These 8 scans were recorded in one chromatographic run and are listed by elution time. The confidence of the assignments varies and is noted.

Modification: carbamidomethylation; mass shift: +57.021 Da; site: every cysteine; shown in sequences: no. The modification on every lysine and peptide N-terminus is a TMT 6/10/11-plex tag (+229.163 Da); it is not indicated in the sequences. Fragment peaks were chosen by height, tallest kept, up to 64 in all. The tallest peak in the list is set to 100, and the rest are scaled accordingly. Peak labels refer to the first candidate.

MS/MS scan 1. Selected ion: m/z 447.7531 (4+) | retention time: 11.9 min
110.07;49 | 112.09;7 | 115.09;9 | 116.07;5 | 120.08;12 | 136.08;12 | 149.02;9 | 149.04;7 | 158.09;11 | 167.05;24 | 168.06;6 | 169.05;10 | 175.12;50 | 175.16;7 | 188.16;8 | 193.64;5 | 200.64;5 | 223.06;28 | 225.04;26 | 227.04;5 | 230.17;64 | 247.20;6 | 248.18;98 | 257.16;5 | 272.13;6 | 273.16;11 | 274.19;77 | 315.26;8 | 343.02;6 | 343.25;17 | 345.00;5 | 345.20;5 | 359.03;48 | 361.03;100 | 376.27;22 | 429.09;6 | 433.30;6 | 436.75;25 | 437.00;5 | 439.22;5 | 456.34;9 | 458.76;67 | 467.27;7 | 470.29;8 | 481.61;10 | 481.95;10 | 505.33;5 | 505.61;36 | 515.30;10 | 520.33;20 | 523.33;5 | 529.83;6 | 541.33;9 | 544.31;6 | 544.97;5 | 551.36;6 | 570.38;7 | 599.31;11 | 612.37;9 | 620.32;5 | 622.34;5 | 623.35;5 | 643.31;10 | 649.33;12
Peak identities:
175.12	y1
274.19	y2
273.16	y4^2+
436.75	y7^2+
193.64	b1^2+
458.76	b7^2+
515.30	b8^2+
467.27	b11^3+
505.61	b12^3+
158.09	y1-NH3
257.16	y2-NH3
643.31	y5-NH3
470.29	b2-NH3
541.33	b3-NH3
612.37	b4-NH3
112.09	R-NH3 immonium
230.17	tag ion
Proposed peptide: RTAAATDLVDRDVR
Conf.: near certain

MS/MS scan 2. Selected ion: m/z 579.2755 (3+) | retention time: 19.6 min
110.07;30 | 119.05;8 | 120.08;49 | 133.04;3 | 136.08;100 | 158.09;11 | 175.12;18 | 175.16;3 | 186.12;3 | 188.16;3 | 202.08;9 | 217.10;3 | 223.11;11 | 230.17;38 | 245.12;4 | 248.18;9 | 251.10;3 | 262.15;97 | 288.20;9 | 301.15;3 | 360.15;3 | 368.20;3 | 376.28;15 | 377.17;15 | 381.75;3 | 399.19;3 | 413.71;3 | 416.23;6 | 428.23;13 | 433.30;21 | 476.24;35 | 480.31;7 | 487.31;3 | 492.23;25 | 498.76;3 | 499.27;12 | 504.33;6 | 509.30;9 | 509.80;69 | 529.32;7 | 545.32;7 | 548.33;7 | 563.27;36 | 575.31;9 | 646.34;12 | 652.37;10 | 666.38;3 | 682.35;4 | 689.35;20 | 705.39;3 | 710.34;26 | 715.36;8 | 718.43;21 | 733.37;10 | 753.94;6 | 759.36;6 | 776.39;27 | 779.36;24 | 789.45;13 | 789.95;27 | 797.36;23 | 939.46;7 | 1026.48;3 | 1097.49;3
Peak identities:
175.12	y1
262.15	y2
377.17	y3
476.24	y4
575.31	y5
689.35	y6
776.39	y7
939.46	y8
1026.48	y9
492.23	b2
563.27	b3
710.34	b4
797.36	b5
158.09	y1-NH3
245.12	y2-NH3
360.15	y3-NH3
759.36	y7-NH3
428.23	b2-CH4SO
499.27	b3-CH4SO
646.34	b4-CH4SO
733.37	b5-CH4SO
779.36	b5-H2O
202.08	SN internal
223.11	SY-CO internal
251.10	SY internal
301.15	SNV internal
120.08	F immonium
136.08	Y immonium
230.17	tag ion
Proposed peptide: M[Oxidation]DAFSYSNVVDSR
Conf.: near certain

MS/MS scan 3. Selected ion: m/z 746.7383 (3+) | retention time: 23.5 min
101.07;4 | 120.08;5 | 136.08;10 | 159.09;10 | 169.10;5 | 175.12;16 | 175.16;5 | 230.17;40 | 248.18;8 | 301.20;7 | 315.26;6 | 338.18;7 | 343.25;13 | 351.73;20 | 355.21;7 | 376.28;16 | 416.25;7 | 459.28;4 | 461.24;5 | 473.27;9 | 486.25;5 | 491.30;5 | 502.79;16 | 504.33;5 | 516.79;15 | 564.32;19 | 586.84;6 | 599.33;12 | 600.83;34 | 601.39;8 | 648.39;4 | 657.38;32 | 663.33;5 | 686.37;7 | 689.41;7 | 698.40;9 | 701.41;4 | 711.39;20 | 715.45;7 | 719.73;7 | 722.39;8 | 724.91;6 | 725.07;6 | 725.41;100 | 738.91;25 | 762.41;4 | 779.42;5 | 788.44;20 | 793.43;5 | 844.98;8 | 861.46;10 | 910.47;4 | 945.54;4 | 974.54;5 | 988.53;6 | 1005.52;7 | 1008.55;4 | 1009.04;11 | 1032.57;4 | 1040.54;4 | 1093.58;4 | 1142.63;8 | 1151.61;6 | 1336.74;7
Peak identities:
175.12	y1
663.33	y5
351.73	b2^2+
416.25	b3^2+
945.54	b4
473.27	b4^2+
1032.57	b5
516.79	b5^2+
600.83	b7^2+
657.38	b8^2+
738.91	b9^2+
788.44	b10^2+
844.98	b11^2+
355.21	y3-CH4SO
486.25	y4-CH4SO
599.33	y5-CH4SO
698.40	y6-CH4SO
861.46	y7-CH4SO
974.54	y8-CH4SO
1142.63	y10-CH4SO
725.41	prec-CH4SO^3+
136.08	Y immonium
230.17	tag ion
Proposed peptide: KDENSPALYVLMPM[Oxidation]R
Conf.: toss-up
Alternative assignments: KDENSPALYVLM[Oxidation]PMR - toss-up
Localization is not certain.

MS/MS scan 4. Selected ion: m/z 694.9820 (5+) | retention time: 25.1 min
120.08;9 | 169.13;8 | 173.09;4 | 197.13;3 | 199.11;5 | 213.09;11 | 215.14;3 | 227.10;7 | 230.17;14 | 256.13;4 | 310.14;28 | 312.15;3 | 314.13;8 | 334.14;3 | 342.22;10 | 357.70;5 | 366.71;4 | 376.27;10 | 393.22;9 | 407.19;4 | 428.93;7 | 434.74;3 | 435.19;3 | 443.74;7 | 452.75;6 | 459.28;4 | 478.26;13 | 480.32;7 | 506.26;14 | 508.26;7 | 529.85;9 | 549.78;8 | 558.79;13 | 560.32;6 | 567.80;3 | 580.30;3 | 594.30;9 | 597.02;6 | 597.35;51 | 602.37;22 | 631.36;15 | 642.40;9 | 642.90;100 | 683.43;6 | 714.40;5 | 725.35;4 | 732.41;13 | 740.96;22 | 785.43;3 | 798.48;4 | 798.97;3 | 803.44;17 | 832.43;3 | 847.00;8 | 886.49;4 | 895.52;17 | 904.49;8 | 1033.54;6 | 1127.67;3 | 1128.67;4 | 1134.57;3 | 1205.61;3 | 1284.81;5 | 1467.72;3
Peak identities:
376.27	y1
602.37	y3
480.32	y4^2+
529.85	y5^2+
1284.81	y7
642.90	y7^2+
428.93	y7^3+
740.96	y9^2+
798.48	y10^2+
847.00	y11^2+
895.52	y12^2+
597.35	y12^3+
459.28	b2
560.32	b3
631.36	b4
732.41	b5
803.44	b6
904.49	b7
1033.54	b8
1134.57	b9
1205.61	b10
1467.72	b12
683.43	y8-H2O^2+
714.40	b5-H2O
785.43	b6-H2O
886.49	b7-H2O
169.13	PV-CO internal
173.09	TA internal
197.13	PV internal
199.11	TP internal
213.09	PD internal
215.14	LT internal
227.10	PE internal
310.14	PPD internal
312.15	DPV internal
334.14	AFD internal
407.19	PPDP internal
435.19	TAFD internal
506.26	PPDPV internal
120.08	F immonium
230.17	tag ion
Proposed peptide: TQTATATETAFDLTPPDPVPEVKPEK
Conf.: near certain

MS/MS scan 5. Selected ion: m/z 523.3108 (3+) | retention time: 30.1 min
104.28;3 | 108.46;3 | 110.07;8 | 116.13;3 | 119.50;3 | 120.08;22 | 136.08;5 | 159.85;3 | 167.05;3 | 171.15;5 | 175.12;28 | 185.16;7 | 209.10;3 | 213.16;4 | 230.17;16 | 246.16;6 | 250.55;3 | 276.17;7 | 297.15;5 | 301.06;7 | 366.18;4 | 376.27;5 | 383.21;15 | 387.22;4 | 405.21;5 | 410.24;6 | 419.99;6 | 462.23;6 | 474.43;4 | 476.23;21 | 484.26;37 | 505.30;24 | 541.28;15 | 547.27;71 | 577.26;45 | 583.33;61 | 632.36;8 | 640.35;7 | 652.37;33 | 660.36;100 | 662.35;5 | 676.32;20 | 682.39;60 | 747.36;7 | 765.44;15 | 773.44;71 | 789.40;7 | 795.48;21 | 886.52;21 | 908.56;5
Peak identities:
175.12	y1
246.16	y2
383.21	y3
484.26	y4
583.33	y5
682.39	y6
795.48	y7
908.56	y8
476.23	b2
547.27	b3
660.36	b4
773.44	b5
886.52	b6
366.18	y3-NH3
632.36	a4
185.16	LV-CO internal
209.10	HA internal
213.16	LV internal
110.07	H immonium
230.17	tag ion
Proposed peptide: MDALLLVVTHAR
Conf.: near certain

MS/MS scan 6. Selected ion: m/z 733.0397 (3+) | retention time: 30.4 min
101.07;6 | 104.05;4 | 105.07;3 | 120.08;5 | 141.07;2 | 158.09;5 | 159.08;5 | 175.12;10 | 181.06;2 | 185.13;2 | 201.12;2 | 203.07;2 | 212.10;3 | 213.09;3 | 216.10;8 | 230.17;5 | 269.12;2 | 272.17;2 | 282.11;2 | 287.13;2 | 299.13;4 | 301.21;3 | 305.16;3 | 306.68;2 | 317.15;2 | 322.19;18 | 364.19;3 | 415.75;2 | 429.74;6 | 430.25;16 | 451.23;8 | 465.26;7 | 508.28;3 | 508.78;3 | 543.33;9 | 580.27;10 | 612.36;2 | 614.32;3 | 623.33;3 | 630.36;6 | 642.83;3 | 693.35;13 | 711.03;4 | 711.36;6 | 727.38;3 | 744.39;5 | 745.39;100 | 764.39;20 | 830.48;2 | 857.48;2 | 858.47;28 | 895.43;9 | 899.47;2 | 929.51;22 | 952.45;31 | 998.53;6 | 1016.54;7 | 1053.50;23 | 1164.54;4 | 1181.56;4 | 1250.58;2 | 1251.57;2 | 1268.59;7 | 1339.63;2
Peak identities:
175.12	y1
322.19	y2
451.23	y3
580.27	y4
693.35	y5
764.39	y6
895.43	y7
952.45	y8
1053.50	y9
1181.56	y10
1268.59	y11
1339.63	y12
301.21	b1
430.25	b2
543.33	b3
630.36	b4
745.39	b5
858.47	b6
929.51	b7
1016.54	b8
158.09	y1-NH3
305.16	y2-NH3
1164.54	y10-NH3
1250.58	y11-H2O
1251.57	y11-NH3
612.36	b4-H2O
998.53	b8-H2O
830.48	a6
141.07	AS-H2O internal
159.08	AS internal
185.13	IA internal
201.12	IS internal
203.07	SD internal
216.10	SQ internal
269.12	ASQ-H2O internal
287.13	ASQ internal
299.13	SQT-H2O internal
317.15	SQT internal
101.07	Q immonium
104.05	M immonium
120.08	F immonium
230.17	tag ion
Proposed peptide: AEISDIASQTGMALEEFR
Conf.: near certain

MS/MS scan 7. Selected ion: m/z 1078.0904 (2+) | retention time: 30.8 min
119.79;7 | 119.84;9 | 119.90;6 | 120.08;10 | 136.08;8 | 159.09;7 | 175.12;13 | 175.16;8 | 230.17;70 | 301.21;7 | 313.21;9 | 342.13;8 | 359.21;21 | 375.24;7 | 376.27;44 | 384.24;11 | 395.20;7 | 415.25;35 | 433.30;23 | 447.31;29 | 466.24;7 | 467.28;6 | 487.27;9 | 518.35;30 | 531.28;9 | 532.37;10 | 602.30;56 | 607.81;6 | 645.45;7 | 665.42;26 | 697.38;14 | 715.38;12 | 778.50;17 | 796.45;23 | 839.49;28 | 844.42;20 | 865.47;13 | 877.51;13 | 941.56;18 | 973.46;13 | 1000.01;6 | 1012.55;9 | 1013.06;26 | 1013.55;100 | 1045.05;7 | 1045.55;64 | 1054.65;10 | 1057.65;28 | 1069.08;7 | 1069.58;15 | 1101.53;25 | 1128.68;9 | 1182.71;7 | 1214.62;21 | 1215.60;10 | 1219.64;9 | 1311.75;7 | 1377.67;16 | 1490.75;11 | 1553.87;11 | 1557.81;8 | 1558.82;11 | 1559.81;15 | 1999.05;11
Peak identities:
376.27	y1
447.31	y2
518.35	y3
665.42	y4
778.50	y5
941.56	y6
1054.65	y7
1182.71	y8
1311.75	y9
1553.87	y11
359.21	b1
487.27	b2
602.30	b3
715.38	b4
844.42	b5
973.46	b6
1101.53	b7
1214.62	b8
1377.67	b9
1490.75	b10
1069.08	prec-H2O^2+
120.08	F immonium
136.08	Y immonium
230.17	tag ion
1069.58	prec-H2O^2+ 13C
Proposed peptide: EQDLEEQLYLFAAK
Conf.: near certain

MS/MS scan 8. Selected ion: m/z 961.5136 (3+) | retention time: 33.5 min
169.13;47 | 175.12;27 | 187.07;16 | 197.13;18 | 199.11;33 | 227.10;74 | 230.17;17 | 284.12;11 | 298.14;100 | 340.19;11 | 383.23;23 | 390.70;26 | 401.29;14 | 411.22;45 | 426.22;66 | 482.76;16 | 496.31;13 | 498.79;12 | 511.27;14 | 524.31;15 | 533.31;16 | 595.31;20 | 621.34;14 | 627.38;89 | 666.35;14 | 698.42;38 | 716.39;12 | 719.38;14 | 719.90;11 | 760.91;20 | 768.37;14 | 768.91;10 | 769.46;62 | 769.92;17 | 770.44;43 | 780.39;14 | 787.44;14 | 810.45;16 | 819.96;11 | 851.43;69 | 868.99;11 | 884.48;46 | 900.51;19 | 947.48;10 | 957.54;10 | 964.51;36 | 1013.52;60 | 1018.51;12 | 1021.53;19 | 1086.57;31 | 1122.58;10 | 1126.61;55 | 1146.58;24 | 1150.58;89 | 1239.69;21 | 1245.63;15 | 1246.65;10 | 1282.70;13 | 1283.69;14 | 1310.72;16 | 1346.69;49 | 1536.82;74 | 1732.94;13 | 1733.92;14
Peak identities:
175.12	y1
401.29	y3
627.38	y5
698.42	y6
769.46	y7
884.48	y8
1013.52	y9
1126.61	y10
1239.69	y11
1310.72	y12
1536.82	y14
768.91	y14^2+
1732.94	y16
595.31	b3
666.35	b4
780.39	b5
851.43	b6
964.51	b7
1021.53	b8
1150.58	b9
1346.69	b11
716.39	b5-CH4SO
900.51	b7-CH4SO
947.48	b7-NH3
957.54	b8-CH4SO
1086.57	b9-CH4SO
1282.70	b11-CH4SO
1122.58	a9
169.13	PV-CO internal
187.07	GE internal
197.13	PV internal
199.11	EP-CO internal
227.10	EP internal
284.12	GEP internal
298.14	PEA internal
340.19	PEL internal
411.22	PEAL internal
524.31	PEALL internal
230.17	tag ion
1283.69	b11-CH4SO 13C
Proposed peptide: FAM[Oxidation]ANALGEPVPEALLEDAAPELLR
Conf.: near certain

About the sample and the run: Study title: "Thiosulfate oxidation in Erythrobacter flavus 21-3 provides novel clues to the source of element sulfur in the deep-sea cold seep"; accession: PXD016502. Biological source: Qipengyuania flava. Sample details: strain: 21-3; genome: CP032228; material: cells; genotype: wild type; medium: 2216E marine broth in artificial seawater. Digestion: trypsin. Note that the data were acquired on Q Exactive Plus with HCD fragmentation.